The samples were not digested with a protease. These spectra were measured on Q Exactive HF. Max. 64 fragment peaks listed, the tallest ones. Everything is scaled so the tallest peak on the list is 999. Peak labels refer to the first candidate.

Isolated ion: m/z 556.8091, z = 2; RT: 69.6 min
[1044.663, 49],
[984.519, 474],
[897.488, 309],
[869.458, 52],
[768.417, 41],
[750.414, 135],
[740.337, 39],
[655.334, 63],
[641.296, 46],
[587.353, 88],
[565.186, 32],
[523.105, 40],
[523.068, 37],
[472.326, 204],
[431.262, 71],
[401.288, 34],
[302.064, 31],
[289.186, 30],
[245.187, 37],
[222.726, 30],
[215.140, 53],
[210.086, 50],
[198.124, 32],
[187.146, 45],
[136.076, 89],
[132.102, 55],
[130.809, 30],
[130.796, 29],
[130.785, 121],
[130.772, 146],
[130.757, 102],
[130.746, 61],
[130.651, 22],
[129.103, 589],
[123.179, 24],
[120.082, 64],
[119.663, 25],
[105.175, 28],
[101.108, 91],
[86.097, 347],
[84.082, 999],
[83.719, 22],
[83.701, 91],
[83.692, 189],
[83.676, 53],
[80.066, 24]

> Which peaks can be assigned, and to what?
132.10 is y(1), 245.19 is y(2), 401.29 is y(3), 472.33 is y(4), 587.35 is y(5), 750.41 is y(6), 897.49 is y(7), 984.52 is y(8), 641.30 is b(5), 198.12 is b(2)-H2O, 101.11 is a(1), 84.08 is immonium K-NH3, 86.10 is immonium L/I, 120.08 is immonium F, 136.08 is immonium Y

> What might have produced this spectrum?
  KSFYDARLL - high

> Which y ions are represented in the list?
y1, y2, y3, y4, y5, y6, y7 and y8.

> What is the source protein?
Kelch repeat and BTB domain-containing protein 6 (KBTBD6, Q86V97), residues 54 to 62; it is shared, with other genes numbering 1.

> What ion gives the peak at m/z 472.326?
The peak at m/z 472.326 is assigned to y(4), which represents the last 4 residues (ARLL), charge 1+.